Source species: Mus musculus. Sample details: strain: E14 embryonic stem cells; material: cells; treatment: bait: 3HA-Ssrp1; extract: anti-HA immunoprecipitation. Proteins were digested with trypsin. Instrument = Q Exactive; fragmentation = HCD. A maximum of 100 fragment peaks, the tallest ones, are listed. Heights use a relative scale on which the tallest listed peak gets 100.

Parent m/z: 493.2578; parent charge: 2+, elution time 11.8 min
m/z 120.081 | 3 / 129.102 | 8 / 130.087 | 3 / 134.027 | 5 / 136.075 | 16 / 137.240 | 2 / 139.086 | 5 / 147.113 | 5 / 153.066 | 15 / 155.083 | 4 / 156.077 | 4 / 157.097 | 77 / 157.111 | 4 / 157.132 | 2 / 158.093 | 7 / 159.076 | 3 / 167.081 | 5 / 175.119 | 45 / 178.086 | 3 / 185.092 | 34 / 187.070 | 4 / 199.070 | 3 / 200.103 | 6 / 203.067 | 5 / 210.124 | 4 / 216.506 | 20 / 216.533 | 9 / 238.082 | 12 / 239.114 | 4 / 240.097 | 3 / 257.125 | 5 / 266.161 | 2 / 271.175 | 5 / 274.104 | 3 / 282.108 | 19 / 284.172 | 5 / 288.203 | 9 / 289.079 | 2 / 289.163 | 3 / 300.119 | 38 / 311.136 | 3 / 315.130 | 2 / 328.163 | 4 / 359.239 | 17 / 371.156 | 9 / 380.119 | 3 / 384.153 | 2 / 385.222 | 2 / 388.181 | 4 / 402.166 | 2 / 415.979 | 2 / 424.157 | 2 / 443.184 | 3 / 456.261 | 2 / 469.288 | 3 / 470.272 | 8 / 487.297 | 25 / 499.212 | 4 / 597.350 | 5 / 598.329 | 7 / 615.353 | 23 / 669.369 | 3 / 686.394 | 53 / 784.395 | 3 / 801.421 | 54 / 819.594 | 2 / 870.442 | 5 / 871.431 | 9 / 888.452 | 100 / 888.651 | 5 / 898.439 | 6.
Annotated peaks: y1 +R = 175.119, y2 +L = 288.203, y3 +A = 359.239, y4 +Q = 487.297, y5 +Q = 615.353, y6 +A = 686.394, y7 +D = 801.421, y8 +S = 888.452, b2 +PS = 185.092, b3 +D = 300.119, b4 +A = 371.156, b5 +Q = 499.212, y1-NH3 = 158.093, y2-NH3 = 271.175, y4-H2O = 469.288, y4-NH3 = 470.272, y5-NH3 = 598.329, y6-NH3 = 669.369, y7-NH3 = 784.395, y8-H2O = 870.442, y8-NH3 = 871.431, b2-H2O = 167.081, b3-H2O = 282.108, a2 = 157.097, DA-CO internal = 159.076, DA internal = 187.070, AQ internal = 200.103, SD internal = 203.067, QQ internal = 257.125, SDA internal = 274.104, DAQ internal = 315.130, AQQ internal = 328.163
Potential peptides:
* PSDAQQALR, 99%
PTMs: none | Elemental formula: C40H68N14O15 | Mass error: +2.2 ppm | Share of listed intensity explained: 76% | Cleavages seen: 8 of 8 | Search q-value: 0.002 | Protein: Lamina-associated polypeptide 2, isoforms alpha/zeta (Tmpo, Q61033) | Position in protein: 607-615 | Neutral mass: 984.501 Da | Specificity: one end was not made by the enzyme | Order not shown by the fragments: none